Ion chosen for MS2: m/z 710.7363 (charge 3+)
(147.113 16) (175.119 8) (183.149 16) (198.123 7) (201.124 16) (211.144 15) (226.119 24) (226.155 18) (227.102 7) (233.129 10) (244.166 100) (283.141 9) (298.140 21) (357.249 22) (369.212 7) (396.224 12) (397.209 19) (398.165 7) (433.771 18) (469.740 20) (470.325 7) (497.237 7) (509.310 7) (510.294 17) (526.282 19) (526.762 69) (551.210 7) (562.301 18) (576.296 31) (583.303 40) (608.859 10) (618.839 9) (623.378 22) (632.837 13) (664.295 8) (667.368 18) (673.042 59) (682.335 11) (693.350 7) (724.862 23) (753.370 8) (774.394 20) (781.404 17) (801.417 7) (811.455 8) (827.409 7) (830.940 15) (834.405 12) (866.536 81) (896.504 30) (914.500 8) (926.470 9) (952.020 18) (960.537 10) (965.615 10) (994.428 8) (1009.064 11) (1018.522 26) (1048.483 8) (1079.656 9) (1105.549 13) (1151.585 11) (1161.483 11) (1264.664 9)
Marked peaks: y1 147.11, a2 183.15, PQ-28 internal 198.12, b2 211.14, PQ internal 226.12, y2-18 226.16, PE internal 227.10, y2 244.17, PQG internal 283.14, PEA internal 298.14, y3 357.25, b4 396.22, VPEA internal 397.21, y8^2 433.77, b5 509.31, PEAVI internal 510.29, b9^2 526.28, b10^2 583.30, y11^2 608.86, PEAVIL internal 623.38, b11^2 632.84, y18^3 673.04, b14^2 781.40, y14^2 811.46, b15^2 830.94, y8 866.54, y16^2 896.50, b8 914.50, y17-17^2 952.02, y17^2 960.54, y9 965.62, y18^2 1009.06, y10 1079.66, b11 1264.66
Peptide matches:
#1 IPQGLLYEHNVPEAVILPK (0.99)
Calculated monoisotopic mass: 2129.1885 Da
Precursor error: -0.7 ppm
Bonds covered: 14 of 18
Organism: Psylliodes chrysocephalus
Observed mass: 2129.187 Da
Residues whose order the peaks leave open: L6-E8, P12-A14

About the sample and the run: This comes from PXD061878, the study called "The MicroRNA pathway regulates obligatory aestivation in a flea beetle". Origin (species): Psylliodes chrysocephalus. Conditions of this sample: material: whole body, adult females (pool of 4). Protein cleavage by trypsin. The instrument in this experiment was Q Exactive; ions were fragmented by HCD.